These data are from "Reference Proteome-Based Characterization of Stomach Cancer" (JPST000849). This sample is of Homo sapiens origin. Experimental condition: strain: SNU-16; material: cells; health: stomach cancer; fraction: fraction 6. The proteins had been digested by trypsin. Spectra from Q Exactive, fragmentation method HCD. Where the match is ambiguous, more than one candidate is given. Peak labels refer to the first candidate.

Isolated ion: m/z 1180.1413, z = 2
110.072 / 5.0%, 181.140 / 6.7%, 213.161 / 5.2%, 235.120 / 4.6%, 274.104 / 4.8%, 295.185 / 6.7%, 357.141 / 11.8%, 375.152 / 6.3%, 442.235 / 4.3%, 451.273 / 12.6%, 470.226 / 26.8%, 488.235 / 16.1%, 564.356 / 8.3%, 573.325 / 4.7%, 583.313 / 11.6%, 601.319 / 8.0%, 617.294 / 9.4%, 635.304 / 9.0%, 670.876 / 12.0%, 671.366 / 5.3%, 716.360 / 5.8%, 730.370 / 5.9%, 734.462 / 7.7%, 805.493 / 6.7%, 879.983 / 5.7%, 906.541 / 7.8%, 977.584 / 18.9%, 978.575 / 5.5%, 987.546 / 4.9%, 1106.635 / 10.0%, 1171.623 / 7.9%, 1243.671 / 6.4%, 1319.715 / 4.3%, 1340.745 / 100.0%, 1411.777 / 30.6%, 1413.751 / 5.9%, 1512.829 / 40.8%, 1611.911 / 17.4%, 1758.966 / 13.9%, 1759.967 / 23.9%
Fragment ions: 110.072 = immonium H; 181.140 = y1; 235.120 = internal-PH; 274.104 = internal-SGE; 295.185 = y2; 375.152 = internal-SGET; 451.273 = y4; 470.226 = b5-18; 488.235 = b5; 564.356 = y5; 573.325 = a6; 583.313 = b6-18; 601.319 = b6; 670.876 = y13^2; 730.370 = b7-18; 734.462 = y7; 805.493 = y8; 879.983 = y17^2; 906.541 = y9; 977.584 = y10; 1106.635 = y11; 1171.623 = p-17^2; 1243.671 = y12; 1340.745 = y13; 1411.777 = y14; 1512.829 = y15; 1611.911 = y16; 1758.966 = y17; 1759.967 = y17 13C
Top candidate: ISGETIFVTAPHEATAGIIGVNR(+6.02) (99%)
Mods: a heavy SILAC label on R23; Monoisotopic mass: 2358.2639 Da; Matched intensity: 86%; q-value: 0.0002; Organism: Homo sapiens; Precursor neutral mass: 2358.268 Da